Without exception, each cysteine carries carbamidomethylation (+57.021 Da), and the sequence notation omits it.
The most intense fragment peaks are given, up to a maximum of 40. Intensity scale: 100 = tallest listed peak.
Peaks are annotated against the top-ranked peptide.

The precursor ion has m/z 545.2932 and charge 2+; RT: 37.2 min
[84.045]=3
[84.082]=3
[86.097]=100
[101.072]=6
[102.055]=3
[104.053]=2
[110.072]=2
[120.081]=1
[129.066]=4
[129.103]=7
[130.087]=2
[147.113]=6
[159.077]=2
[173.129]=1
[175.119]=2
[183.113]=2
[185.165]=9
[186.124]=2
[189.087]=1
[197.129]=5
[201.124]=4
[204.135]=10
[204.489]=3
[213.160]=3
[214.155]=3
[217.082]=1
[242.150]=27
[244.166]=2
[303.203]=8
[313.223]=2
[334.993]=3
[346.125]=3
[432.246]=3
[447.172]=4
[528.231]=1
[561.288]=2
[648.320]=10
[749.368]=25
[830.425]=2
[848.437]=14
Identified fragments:
y1: 147.11
y2: 204.14
y3: 303.20
y4: 432.25
y5: 561.29
y6: 648.32
y7: 749.37
y8: 848.44
b2: 129.07
b3: 242.15
y1-H2O: 129.10
y1-NH3: 130.09
y2-H2O: 186.12
y8-H2O: 830.43
a2: 101.07
a3: 214.16
internal VT-CO: 173.13
internal VT-H2O: 183.11
internal IV-CO: 185.17
internal TS: 189.09
internal VT: 201.12
internal IV: 213.16
internal SE: 217.08
internal SEE: 346.13
internal TSEE: 447.17
imm(E-H2O): 84.05
imm(K-NH3): 84.08
imm(L/I): 86.10
imm(E): 102.06
Peptide call: GAIVTSEEVGK (99%)
Modifications: none; Chemical formula: C46H80N12O18; Error: +0.5 ppm; Backbone bonds with an ion: 9 of 10; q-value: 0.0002; Residues the ladder does not order: G1-A2

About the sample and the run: Proteolysis was carried out with trypsin. The instrument was Q Exactive.